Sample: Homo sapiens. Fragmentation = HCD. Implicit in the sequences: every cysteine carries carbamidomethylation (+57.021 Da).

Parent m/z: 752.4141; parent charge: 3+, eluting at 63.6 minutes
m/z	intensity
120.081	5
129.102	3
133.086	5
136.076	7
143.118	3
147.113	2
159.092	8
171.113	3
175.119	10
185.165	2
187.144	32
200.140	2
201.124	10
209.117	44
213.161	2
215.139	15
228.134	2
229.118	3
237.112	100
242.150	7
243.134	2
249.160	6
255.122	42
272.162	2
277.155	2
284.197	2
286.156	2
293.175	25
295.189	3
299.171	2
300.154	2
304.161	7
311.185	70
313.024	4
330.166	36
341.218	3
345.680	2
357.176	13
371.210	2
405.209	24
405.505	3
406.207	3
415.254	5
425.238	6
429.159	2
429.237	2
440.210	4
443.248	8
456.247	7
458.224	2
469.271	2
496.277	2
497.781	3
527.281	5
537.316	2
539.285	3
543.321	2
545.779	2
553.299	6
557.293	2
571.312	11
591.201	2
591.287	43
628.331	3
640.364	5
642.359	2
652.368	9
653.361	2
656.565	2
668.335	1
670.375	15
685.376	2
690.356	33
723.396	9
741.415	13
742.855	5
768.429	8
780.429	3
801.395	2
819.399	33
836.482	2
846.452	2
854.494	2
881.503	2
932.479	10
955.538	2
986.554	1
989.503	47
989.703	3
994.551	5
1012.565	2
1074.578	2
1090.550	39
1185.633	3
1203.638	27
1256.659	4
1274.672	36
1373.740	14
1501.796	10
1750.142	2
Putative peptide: (+42.01)-LRTLDIQVALTGLEVWTER (almost certain)
Chemical formula: C101H167N27O31 | From protein: Disintegrin and metalloproteinase domain-containing protein 33 (ADAM33, Q9BZ11) | Organism: Homo sapiens | Precursor neutral mass: 2254.220 Da | Order not shown by the fragments: L1-I6
Fragment matches: y1 (175.119), y2 (304.161), y3 (405.209), y4 (591.287), y5 (690.356), y5++ (345.680), y6 (819.399), y7 (932.479), y8 (989.503), y9 (1090.550), y9++ (545.779), y10 (1203.638), y11 (1274.672), y12 (1373.740), y13 (1501.796), y6-H2O (801.395), y10-H2O (1185.633), y11-H2O (1256.659), int. LTG (272.162), int. VAL (284.197), int. QVA (299.171), int. GLE (300.154), int. TLD (330.166), int. IQV (341.218), int. DIQ (357.176), int. TLDI (443.248), int. DIQV (456.247), imm W (159.092)